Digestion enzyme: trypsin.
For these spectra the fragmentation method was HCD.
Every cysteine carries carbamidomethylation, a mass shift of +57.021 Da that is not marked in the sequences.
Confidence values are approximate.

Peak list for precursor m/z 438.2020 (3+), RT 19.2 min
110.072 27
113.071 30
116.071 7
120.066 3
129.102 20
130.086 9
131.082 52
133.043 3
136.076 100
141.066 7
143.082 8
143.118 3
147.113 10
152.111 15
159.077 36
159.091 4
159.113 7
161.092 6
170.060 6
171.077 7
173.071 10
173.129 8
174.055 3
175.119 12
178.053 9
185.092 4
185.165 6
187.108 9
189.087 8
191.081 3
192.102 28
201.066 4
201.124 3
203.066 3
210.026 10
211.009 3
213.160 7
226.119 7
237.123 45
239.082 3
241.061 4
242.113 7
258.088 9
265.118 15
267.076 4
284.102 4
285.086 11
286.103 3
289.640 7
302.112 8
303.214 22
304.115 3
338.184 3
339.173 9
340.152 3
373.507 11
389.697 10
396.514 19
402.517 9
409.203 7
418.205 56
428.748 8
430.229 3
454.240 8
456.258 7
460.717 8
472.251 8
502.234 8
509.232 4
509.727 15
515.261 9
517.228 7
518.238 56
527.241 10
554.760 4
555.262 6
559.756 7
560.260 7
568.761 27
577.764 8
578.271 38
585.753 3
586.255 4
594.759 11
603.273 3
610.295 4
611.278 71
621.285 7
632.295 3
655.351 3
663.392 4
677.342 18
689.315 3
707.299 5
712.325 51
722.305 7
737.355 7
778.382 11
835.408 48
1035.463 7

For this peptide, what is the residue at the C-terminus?
Lysine, K.

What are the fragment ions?
147.113	y1 +K
303.214	y2 +R
152.111	y2^2
578.271	y4 +CD
289.640	y4^2
677.342	y5 +V
339.173	y5^2
778.382	y6 +T
389.697	y6^2
835.408	y7 +G
418.205	y7^2
527.241	y8^2 +W(+31.99)
577.764	y9^2 +T
621.285	y10^2 +S
159.077	b2 +AS
129.102	y1-H2O
130.086	y1-NH3
560.260	y4-H2O
409.203	y7-H2O^2
1035.463	y8-H2O
518.238	y8-H2O^2
568.761	y9-H2O^2
141.066	b2-H2O
242.113	b3-H2O
131.082	a2
133.043	Imm-C(cam)
159.091	Imm-W

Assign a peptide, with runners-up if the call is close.
ASTW(+31.99)GTVCDRK
ID confidence: fairly high, 90%
Other possibilities: none in contention

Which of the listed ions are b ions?
b2.

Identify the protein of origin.
Lysyl oxidase homolog 3 (LOXL3, P58215), residues 325 to 335.

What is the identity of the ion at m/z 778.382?
You are looking at y6 at m/z 778.382, which corresponds to the last 6 residues (TVCDRK), charge 1+.